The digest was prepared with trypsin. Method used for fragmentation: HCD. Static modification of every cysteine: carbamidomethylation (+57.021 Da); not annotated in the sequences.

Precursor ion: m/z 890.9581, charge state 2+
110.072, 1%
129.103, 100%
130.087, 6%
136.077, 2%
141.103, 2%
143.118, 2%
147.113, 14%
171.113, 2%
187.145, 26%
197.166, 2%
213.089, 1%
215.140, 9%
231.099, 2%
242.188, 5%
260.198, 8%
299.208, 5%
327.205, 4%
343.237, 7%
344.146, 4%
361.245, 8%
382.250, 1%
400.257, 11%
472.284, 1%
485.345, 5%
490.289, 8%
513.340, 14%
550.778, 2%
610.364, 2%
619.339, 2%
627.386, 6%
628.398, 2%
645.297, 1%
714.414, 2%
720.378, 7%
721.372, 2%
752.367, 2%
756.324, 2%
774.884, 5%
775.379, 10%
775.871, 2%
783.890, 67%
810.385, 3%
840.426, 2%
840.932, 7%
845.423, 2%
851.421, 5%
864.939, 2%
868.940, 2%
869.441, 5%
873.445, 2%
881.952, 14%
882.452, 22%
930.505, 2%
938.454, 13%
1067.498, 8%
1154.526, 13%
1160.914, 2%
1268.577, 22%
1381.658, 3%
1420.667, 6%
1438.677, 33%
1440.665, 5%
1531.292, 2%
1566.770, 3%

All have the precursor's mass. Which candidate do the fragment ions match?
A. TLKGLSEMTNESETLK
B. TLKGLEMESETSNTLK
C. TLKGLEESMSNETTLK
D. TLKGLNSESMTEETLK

It's D: TLKGLNSESMTEETLK.

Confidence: 99%
Peak identities: [(129.103, "y1-H2O"), (130.087, "y1-NH3"), (143.118, "int. GL-CO"), (147.113, "y1"), (171.113, "int. GL"), (187.145, "a2"), (213.089, "int. TE-H2O"), (215.140, "b2"), (231.099, "int. TE"), (242.188, "y2-H2O"), (260.198, "y2"), (299.208, "int. LKG"), (343.237, "b3"), (361.245, "y3"), (382.250, "b4-H2O"), (400.257, "b4"), (472.284, "y4-H2O"), (485.345, "a5"), (490.289, "y4"), (513.340, "b5"), (610.364, "b6-NH3"), (619.339, "y5"), (627.386, "b6"), (714.414, "b7"), (720.378, "y6"), (774.884, "y14-H2O++"), (775.379, "y14-NH3++"), (783.890, "y14++"), (840.426, "y15++"), (851.421, "y7"), (881.952, "prec-H2O++"), (882.452, "prec-NH3++"), (938.454, "y8"), (1067.498, "y9"), (1154.526, "y10"), (1268.577, "y11"), (1381.658, "y12"), (1420.667, "b13"), (1438.677, "y13"), (1566.770, "y14")]